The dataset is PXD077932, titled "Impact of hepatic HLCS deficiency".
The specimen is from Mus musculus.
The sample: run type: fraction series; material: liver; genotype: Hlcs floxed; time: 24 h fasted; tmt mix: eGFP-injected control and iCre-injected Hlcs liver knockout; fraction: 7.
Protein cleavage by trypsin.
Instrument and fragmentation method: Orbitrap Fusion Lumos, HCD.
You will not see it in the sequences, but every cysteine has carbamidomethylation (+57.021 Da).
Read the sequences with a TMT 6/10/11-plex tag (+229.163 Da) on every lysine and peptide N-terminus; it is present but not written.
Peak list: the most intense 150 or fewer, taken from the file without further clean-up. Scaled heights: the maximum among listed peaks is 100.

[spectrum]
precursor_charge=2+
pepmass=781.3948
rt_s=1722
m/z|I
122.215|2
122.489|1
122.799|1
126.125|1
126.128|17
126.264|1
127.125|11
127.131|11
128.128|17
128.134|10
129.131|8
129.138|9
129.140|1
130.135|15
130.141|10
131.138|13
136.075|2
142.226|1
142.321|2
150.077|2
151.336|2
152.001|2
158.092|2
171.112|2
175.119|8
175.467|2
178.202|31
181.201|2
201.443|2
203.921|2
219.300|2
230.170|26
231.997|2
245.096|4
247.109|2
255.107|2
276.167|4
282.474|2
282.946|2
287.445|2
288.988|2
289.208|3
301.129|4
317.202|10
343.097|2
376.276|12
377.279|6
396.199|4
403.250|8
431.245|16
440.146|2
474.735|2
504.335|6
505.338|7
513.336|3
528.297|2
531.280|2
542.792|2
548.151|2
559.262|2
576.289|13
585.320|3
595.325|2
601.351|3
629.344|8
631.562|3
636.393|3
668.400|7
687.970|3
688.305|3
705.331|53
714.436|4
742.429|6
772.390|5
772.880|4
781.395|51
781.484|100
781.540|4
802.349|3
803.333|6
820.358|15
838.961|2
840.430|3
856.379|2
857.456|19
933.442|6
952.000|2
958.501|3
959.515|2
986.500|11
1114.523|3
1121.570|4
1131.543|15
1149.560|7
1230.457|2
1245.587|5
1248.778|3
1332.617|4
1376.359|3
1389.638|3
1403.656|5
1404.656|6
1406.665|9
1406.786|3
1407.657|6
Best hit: SNPTLN[Deamidated]EYHTR
P(correct): 0.99
Next best: none
Elemental formula: C64[13C]4H105N18[15N]O23
Error: +1.0 ppm
Matched intensity: 61%
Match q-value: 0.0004
Species: Mus musculus
Precursor neutral mass: 1560.775 Da
Order taken from the database: none
Interpreted peaks:
175.12,y1
276.17,y2
576.29,y4
705.33,y5
820.36,y6
933.44,y7
1131.54,y9
1245.59,y10
317.20,b1
431.25,b2
528.30,b3
629.34,b4
742.43,b5
857.46,b6
986.50,b7
1149.56,b8
158.09,y1-NH3
396.20,y3-NH3
559.26,y4-NH3
688.31,y5-NH3
802.35,y6-H2O
803.33,y6-NH3
1114.52,y9-NH3
840.43,b6-NH3
289.21,a1
403.25,a2
601.35,a4
714.44,a5
958.50,a7
1121.57,a8
772.39,precursor-H2O^2+
772.88,precursor-NH3^2+
781.40,precursor^2+
301.13,int YH
136.08,imm(Y)
230.17,tag ion
126.13,reporter ion
126.13,reporter ion
127.13,reporter ion
127.13,reporter ion
128.13,reporter ion
128.13,reporter ion
129.13,reporter ion
129.14,reporter ion
129.14,reporter ion
130.14,reporter ion
130.14,reporter ion
131.14,reporter ion